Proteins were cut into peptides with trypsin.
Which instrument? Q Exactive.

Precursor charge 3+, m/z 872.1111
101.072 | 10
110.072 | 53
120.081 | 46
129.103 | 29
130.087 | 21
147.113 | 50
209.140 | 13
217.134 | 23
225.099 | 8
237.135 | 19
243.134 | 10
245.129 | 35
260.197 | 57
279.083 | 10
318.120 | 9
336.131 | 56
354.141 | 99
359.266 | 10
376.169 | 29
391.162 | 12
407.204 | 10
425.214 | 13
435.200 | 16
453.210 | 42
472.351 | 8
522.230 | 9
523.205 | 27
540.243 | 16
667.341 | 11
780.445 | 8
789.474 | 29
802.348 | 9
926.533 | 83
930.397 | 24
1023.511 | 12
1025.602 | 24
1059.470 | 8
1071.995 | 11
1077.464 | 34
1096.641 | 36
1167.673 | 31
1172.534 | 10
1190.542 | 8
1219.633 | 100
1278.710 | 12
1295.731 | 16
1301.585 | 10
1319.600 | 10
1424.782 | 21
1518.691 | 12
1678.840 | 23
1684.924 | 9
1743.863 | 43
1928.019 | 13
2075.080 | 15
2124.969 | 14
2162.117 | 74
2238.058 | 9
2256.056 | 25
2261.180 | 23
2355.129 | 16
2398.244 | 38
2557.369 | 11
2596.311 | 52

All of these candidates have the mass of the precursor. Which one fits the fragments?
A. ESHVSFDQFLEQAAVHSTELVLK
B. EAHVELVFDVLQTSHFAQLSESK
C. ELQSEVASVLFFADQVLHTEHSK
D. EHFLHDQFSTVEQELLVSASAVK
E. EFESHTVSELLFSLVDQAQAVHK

Candidate A, ESHVSFDQFLEQAAVHSTELVLK.

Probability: 0.99
Marked peaks: 101.072 = Q immonium | 110.072 = H immonium | 120.081 = F immonium | 129.103 = y1-H2O | 130.087 = y1-NH3 | 147.113 = y1 | 209.140 = HV-CO internal | 225.099 = SH internal | 237.135 = HV internal | 243.134 = LE internal | 260.197 = y2 | 336.131 = b3-H2O | 354.141 = b3 | 359.266 = y3 | 391.162 = FDQ internal | 425.214 = a4 | 435.200 = b4-H2O | 453.210 = b4 | 472.351 = y4 | 522.230 = b5-H2O | 540.243 = b5 | 789.474 = y7 | 926.533 = y8 | 930.397 = b8 | 1025.602 = y9 | 1071.995 = b19^2 | 1077.464 = b9 | 1096.641 = y10 | 1167.673 = y11 | 1172.534 = b10-H2O | 1190.542 = b10 | 1278.710 = y12-NH3 | 1295.731 = y12 | 1301.585 = b11-H2O | 1319.600 = b11 | 1424.782 = y13 | 1518.691 = b13 | 1684.924 = y15 | 1928.019 = y17 | 2075.080 = y18 | 2124.969 = b19-H2O | 2162.117 = y19 | 2238.058 = b20-H2O | 2256.056 = b20 | 2261.180 = y20 | 2355.129 = b21 | 2398.244 = y21